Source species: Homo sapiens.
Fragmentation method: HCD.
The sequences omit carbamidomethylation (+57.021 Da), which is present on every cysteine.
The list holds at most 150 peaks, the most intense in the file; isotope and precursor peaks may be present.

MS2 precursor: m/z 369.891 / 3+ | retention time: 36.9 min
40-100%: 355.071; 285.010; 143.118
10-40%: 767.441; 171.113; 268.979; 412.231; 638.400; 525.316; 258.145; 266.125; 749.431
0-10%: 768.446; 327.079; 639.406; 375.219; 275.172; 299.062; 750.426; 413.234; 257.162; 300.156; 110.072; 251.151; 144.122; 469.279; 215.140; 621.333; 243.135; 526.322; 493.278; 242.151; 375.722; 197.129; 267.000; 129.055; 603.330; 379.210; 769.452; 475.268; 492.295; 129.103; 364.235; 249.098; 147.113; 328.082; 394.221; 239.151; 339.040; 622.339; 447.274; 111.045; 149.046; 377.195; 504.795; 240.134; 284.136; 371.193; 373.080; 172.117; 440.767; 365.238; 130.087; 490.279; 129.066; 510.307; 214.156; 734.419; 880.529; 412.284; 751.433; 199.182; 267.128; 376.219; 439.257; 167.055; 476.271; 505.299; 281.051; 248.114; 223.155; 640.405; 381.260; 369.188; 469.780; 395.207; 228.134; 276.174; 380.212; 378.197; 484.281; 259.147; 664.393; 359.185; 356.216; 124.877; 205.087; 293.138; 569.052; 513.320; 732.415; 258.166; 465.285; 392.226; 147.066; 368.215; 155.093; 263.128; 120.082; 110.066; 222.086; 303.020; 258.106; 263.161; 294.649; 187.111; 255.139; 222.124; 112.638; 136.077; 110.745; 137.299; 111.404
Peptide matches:
* VAGIELLHQK (prob. 99%)
Backbone bonds with an ion: 9 of 9
Neutral mass: 1106.651 Da
Order taken from the database: none
Peak annotations: [(110.072, "immonium H"), (129.103, "y1-18"), (130.087, "y1-17"), (143.118, "a2"), (144.122, "a2 M+1"), (147.113, "y1"), (171.113, "b2"), (172.117, "b2 M+1"), (228.134, "b3"), (242.151, "AGI internal"), (257.162, "y2-18"), (258.145, "y2-17"), (258.166, "y2-18 M+1"), (259.147, "y2-17 M+1"), (263.161, "y4(2+)"), (275.172, "y2"), (276.174, "y2 M+1"), (300.156, "GIE internal"), (356.216, "IEL internal"), (364.235, "LLH internal"), (365.238, "LLH internal M+1"), (371.193, "AGIE internal"), (375.219, "y6-18(2+)"), (375.722, "y6-18(2+) M+1"), (379.210, "LHQ internal"), (380.212, "LHQ internal M+1"), (394.221, "y3-18"), (395.207, "y3-17"), (412.231, "y3"), (413.234, "y3 M+1"), (440.767, "y7(2+)"), (469.279, "y8(2+)"), (469.780, "y8(2+) M+1"), (492.295, "LLHQ internal"), (493.278, "ELLH internal"), (504.795, "y9(2+)"), (505.299, "y9(2+) M+1"), (525.316, "y4"), (526.322, "y4 M+1"), (638.400, "y5"), (639.406, "y5 M+1"), (640.405, "y5 M+2"), (749.431, "y6-18"), (767.441, "y6"), (768.446, "y6 M+1"), (769.452, "y6 M+2"), (880.529, "y7")]